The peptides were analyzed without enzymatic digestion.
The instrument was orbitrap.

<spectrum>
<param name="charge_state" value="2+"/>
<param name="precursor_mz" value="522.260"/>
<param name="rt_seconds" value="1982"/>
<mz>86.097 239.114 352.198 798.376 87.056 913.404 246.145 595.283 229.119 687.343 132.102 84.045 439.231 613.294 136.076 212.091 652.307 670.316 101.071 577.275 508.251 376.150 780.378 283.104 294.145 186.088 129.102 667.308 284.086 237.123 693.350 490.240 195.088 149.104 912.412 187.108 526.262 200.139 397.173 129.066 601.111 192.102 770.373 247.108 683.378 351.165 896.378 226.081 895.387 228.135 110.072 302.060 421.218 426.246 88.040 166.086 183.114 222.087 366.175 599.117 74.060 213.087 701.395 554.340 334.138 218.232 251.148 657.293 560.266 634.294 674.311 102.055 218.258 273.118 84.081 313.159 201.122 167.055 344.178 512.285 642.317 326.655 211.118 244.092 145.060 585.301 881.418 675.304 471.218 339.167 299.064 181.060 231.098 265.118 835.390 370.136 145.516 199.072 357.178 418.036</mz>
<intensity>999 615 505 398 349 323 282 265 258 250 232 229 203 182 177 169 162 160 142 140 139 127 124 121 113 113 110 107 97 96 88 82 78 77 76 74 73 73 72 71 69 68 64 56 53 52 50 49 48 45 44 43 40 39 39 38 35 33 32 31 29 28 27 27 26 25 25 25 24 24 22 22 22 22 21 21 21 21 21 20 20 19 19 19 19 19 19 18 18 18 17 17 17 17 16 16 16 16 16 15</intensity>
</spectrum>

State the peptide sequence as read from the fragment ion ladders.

The precursor is at m/z 522.260, its charge is 2+, and its neutral mass is 1042.505 Da.

From a start of one proton (1.007), the b ions read from the N-terminal end:
b2 239.114: +238.107 = perhaps H + T (order unknown)
b3 352.198: +113.084 = L/I
b4 439.231: +87.033 = S
b5 526.262: +87.031 = S
b6 613.294: +87.032 = S
b7 670.316: +57.022 = G
b8 798.376: +128.060 = Q
b9 912.412: +114.036 = N
How far from the last b ion to MH+ minus water? 113.09 = L/I

What the steps support is {238.107}LSSSGQNL; they leave the rest open. Read L as L or I.

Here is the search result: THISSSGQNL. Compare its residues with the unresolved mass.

TH weighs 238.107, for the gap of 238.107.
Its calculated mass is 1042.504 Da, and the precursor gives 1042.505.

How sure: near certain
Ion assignments: 132.102 -> y1, 246.145 -> y2, 239.114 -> b2, 352.198 -> b3, 439.231 -> b4, 526.262 -> b5, 613.294 -> b6, 670.316 -> b7, 798.376 -> b8, 912.412 -> b9, 228.135 -> y2-H2O, 229.119 -> y2-NH3, 357.178 -> y3-NH3, 674.311 -> y7-H2O, 421.218 -> b4-H2O, 508.251 -> b5-H2O, 595.283 -> b6-H2O, 652.307 -> b7-H2O, 326.655 -> b7-H2O++, 895.387 -> b9-NH3, 74.060 -> a1, 211.118 -> a2, 585.301 -> a6, 642.317 -> a7, 145.060 -> internal SG, 183.114 -> internal IS-H2O, 186.088 -> internal GQ, 201.122 -> internal IS, 273.118 -> internal SGQ, 84.045 -> Q-NH3 immonium, 86.097 -> L/I immonium, 87.056 -> N immonium, 101.071 -> Q immonium, 110.072 -> H immonium